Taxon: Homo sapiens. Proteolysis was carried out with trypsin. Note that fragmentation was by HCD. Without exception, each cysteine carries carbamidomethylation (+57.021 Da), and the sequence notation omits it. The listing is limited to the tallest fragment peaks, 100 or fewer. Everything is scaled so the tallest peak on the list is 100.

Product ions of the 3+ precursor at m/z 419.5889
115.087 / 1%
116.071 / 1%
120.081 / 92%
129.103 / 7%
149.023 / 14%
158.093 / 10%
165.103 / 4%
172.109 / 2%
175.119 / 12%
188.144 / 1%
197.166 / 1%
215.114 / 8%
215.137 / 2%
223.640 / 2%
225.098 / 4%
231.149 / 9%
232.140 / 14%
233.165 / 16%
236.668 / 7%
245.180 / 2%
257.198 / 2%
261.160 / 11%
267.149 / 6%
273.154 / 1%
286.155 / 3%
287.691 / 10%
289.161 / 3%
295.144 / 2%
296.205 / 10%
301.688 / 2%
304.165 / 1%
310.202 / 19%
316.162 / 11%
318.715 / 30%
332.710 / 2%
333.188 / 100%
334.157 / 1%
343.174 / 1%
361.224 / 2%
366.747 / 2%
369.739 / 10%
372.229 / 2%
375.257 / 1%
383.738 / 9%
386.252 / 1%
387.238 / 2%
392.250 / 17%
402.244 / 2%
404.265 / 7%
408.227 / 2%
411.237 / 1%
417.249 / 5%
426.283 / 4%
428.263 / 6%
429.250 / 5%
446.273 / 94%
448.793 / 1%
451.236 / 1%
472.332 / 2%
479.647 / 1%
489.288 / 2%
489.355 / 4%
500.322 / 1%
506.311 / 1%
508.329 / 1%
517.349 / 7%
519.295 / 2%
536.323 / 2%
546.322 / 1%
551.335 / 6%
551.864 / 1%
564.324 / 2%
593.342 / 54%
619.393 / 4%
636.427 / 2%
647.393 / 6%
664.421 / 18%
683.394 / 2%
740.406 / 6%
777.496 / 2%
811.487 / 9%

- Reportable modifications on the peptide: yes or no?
  No modification to report.

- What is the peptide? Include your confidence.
  KKFLFFLTGR
Match probability: 0.99

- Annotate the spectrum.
  immonium F (120.081) | b2++ (129.103) | y1-NH3 (158.093) | y1 (175.119) | y2-NH3 (215.114) | int(LT) (215.137) | y4++ (223.640) | y2 (232.140) | int(FL-CO) (233.165) | b2 (257.198) | int(FL) (261.160) | int(FF-CO) (267.149) | int(FF) (295.144) | y3-NH3 (316.162) | b5++ (332.710) | y3 (333.188) | b3-H2O (386.252) | b3-NH3 (387.238) | b3 (404.265) | int(FLF) (408.227) | y4-H2O (428.263) | y4-NH3 (429.250) | y4 (446.273) | a4 (489.355) | b4-NH3 (500.322) | b4 (517.349) | int(KFLF) (536.323) | y5 (593.342) | a5 (636.427) | b5-NH3 (647.393) | b5 (664.421) | y6 (740.406) | b6 (811.487)

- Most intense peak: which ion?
  The ion at m/z 333.188 is y3, corresponding to the last 3 residues (TGR), charge 1+.